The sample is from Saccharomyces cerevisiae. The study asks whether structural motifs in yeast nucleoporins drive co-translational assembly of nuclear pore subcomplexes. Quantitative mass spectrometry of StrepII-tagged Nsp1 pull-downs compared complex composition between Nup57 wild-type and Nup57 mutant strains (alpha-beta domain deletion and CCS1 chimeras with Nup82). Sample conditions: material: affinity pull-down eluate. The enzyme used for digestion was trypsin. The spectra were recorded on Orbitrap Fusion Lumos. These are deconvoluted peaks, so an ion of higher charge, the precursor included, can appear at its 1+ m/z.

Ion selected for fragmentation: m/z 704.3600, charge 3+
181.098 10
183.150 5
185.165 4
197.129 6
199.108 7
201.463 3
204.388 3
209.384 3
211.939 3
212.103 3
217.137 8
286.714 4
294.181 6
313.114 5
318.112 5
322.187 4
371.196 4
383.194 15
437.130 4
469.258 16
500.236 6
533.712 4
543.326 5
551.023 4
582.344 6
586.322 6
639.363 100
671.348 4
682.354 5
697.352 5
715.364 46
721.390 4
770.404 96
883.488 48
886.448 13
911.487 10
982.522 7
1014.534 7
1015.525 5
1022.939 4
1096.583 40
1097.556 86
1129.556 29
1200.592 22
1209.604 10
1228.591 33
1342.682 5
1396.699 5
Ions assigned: 322.19 is y2, 469.26 is y3, 582.34 is y4, 639.36 is y5, 770.40 is y6, 883.49 is y7, 1014.53 is y8, 1129.56 is y9, 1200.59 is y10, 586.32 is b6, 715.36 is b7, 911.49 is b9, 982.52 is b10, 1097.56 is b11, 1228.59 is b12, 671.35 is b13²⁺, 199.11 is b2-NH3, 383.19 is b4-NH3, 697.35 is b7-H2O, 886.45 is b17-H2O²⁺, 197.13 is int. PV, 318.11 is int. ADM, 371.20 is int. PSSV, 500.24 is int. PSSVE
First choice: KSPSSVEPVADMLMGLFFR [99%]
Modifications: none; Monoisotopic mass: 2110.0591 Da; Cleavages seen: 11 of 18; Observed mass: 2110.058 Da; Residues the ladder does not order: K1-V6, P8-V9, F18-R19